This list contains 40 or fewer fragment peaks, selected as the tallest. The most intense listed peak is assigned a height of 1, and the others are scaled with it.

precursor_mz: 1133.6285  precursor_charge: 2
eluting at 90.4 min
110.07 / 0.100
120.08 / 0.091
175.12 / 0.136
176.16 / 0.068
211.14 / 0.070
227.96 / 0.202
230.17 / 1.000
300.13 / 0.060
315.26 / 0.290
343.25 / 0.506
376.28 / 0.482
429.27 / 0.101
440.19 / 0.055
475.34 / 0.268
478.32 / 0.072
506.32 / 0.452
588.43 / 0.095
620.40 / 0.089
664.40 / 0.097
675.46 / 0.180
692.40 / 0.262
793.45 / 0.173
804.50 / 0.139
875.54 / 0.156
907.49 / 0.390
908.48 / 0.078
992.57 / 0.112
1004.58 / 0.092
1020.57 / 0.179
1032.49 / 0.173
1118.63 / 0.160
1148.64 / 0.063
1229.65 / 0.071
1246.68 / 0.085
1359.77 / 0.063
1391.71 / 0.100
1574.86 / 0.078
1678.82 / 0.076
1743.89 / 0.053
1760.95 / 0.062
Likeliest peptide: (+229.16)-IYWTNIQNEAESIVK(+229.16), very strong
Chemical formula: C98[13C]8H166N22[15N]2O30; Precursor error: +0.6 ppm; Intensity explained: 82%; Measured neutral mass: 2265.242 Da; Cleavage: one end was not made by the enzyme
Peak identities: 230.17 -> whole tag | 315.26 -> a1 | 343.25 -> b1 | 376.28 -> y1 | 475.34 -> y2 | 478.32 -> a2 | 506.32 -> b2 | 588.43 -> y3 | 664.40 -> a3 | 675.46 -> y4 | 692.40 -> b3 | 793.45 -> b4 | 804.50 -> y5 | 875.54 -> y6 | 907.49 -> b5 | 992.57 -> a6 | 1004.58 -> y7 | 1020.57 -> b6 | 1118.63 -> y8 | 1148.64 -> b7 | 1229.65 -> y9-NH3 | 1246.68 -> y9 | 1359.77 -> y10 | 1391.71 -> b9 | 1574.86 -> y12 | 1678.82 -> b12 | 1760.95 -> y13

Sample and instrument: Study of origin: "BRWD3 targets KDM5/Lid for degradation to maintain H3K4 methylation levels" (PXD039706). Biological source: Drosophila melanogaster. Recorded for this sample: material: embryos; time: 18-24 h after egg laying; extract: anti-HA immunoprecipitation; mixed conditions: BRWD3-HA IP and Oregon-R control IP, 3 replicates each. The digest was prepared with trypsin. Mass spectrometer Orbitrap Fusion, fragmentation HCD.